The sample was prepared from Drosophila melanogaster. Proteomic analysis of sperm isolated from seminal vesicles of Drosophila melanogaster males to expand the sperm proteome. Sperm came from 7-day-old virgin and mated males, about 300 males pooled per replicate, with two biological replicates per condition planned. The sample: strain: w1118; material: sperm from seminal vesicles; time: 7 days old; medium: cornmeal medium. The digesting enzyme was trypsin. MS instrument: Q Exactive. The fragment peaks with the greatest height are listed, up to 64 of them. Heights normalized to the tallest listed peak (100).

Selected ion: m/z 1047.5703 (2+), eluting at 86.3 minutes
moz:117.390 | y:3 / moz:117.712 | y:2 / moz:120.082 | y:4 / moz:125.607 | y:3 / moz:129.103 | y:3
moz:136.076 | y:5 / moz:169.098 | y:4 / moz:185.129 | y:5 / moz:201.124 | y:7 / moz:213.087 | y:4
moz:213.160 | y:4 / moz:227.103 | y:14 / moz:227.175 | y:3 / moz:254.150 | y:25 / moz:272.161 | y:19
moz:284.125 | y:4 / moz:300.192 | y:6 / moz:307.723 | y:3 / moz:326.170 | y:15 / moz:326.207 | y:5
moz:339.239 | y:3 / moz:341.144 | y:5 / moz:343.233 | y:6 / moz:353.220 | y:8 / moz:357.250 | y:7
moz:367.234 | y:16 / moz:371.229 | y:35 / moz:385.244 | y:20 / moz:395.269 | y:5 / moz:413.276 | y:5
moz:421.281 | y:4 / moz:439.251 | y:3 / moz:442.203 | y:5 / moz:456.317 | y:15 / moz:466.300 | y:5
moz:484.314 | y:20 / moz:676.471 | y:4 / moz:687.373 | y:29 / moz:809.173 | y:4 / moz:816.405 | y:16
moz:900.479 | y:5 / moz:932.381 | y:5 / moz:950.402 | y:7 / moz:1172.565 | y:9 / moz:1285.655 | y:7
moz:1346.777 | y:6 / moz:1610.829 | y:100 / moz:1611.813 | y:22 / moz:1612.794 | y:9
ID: IASLVPEVLENIEPASDAVK
How sure: very likely, 90%
Modified residues: none; Molecular formula: C93H156N22O32; Calculated monoisotopic mass: 2093.1256 Da; Precursor error: +0.2 ppm; Intensity explained: 73%; Cleavages seen: 8 of 19; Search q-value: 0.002; Source protein: GH13213p (Rsph3, Q9VRY7); Protein positions: 543-562; Residues whose order the peaks leave open: I1-A2, P6-V8, E10-I12, P14-K20
Fragment ions: y7 at 687.373, y8 at 816.405, y11 at 1172.565, y12 at 1285.655, y15 at 1610.829, b2 at 185.129, b3 at 272.161, b4 at 385.244, b5 at 484.314, y1-H2O at 129.103, y3-NH3 at 300.192, b3-H2O at 254.150, b4-H2O at 367.234, b5-H2O at 466.300, a4 at 357.250, a5 at 456.317, int PA at 169.098, int SL at 201.124, int LV at 213.160, int PE at 227.103, int VPE at 326.170, int ASLV at 371.229